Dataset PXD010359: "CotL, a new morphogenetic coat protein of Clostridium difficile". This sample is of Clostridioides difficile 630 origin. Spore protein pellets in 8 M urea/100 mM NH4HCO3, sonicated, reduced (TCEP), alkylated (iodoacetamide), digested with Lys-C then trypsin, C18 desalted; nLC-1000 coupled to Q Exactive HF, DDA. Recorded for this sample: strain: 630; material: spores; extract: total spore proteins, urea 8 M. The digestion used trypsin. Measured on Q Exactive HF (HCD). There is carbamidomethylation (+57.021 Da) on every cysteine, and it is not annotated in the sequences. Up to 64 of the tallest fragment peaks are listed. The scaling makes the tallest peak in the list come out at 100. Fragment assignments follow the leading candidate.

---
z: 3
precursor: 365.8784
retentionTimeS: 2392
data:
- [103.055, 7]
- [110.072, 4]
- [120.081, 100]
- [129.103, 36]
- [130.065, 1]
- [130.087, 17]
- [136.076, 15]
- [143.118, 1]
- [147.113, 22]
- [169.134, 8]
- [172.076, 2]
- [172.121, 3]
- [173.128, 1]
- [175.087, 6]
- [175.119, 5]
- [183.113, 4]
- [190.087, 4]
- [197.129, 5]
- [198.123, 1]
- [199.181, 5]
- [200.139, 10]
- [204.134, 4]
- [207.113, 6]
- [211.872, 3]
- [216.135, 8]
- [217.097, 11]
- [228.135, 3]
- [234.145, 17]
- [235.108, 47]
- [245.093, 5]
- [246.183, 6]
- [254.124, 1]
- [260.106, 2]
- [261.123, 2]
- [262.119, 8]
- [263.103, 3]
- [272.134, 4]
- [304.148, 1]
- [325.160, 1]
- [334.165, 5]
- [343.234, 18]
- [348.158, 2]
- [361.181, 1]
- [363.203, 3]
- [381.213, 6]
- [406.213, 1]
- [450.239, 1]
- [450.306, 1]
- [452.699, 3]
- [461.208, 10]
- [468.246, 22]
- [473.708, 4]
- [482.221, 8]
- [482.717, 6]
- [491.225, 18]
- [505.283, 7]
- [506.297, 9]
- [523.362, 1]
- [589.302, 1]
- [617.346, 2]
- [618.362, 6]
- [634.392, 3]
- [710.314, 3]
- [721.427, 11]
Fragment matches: 147.113 y_1+ | 246.183 y_2+ | 343.234 y_3+ | 172.121 y_3++ | 506.297 y_4+ | 634.392 y_5+ | 721.427 y_6+ | 262.119 b_2+ | 129.103 y_1-H2O+ | 130.087 y_1-NH3+ | 245.093 b_2-NH3+ | 120.081 F immonium | 136.076 Y immonium
Best match: FNLSKYPVK, almost certain, 99%
Molecular formula: C53H82N12O13
Mass error: +0.9 ppm
Matched intensity: 46%
Backbone bonds with an ion: 7 of 8
Observed mass: 1094.613 Da
Order not shown by the fragments: F1-N2